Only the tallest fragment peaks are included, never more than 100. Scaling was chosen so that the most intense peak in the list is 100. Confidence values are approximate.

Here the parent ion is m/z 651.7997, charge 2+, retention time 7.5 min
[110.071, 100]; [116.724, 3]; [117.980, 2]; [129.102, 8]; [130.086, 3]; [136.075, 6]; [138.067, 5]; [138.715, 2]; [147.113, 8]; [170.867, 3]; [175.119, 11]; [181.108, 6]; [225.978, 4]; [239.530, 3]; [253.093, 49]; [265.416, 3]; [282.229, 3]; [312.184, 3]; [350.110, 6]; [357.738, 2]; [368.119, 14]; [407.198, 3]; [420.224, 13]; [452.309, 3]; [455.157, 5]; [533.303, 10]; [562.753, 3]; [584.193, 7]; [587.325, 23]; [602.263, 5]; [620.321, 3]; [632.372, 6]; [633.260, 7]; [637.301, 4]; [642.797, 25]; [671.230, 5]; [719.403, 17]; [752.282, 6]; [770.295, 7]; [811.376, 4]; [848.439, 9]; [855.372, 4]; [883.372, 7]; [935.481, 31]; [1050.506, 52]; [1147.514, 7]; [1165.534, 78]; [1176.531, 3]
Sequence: HDDSESVISASR
Confidence: 99%
Mods: none
Elemental formula: C51H83N17O23
Bonds covered: 9 of 11
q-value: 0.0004
Protein's organism: Scophthalmus maximus
Neutral mass: 1301.585 Da
Cleavage: one end was not made by the enzyme
Stretches of unproven order: S9-S11
Assigned peaks:
110.071	imm. H
175.119	y1
253.093	b2
350.110	b3-H2O
368.119	b3
420.224	y4
455.157	b4
533.303	y5
584.193	b5
632.372	y6
642.797	precursor-H2O++
671.230	b6
719.403	y7
752.282	b7-H2O
770.295	b7
848.439	y8
883.372	b8
935.481	y9
1050.506	y10
1147.514	y11-H2O
1165.534	y11

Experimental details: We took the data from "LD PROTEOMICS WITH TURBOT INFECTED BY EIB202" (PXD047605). The sample analysed here came from Scophthalmus maximus. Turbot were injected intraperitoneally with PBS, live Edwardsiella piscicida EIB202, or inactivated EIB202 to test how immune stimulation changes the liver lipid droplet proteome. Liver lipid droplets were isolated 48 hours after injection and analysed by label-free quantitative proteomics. Recorded for this sample: material: liver lipid droplets; time: 48 hours post-injection; treatment: PBS injection (control). The protein sample was treated with trypsin for digestion. The instrument in this experiment was Q Exactive HF; ions were fragmented by HCD.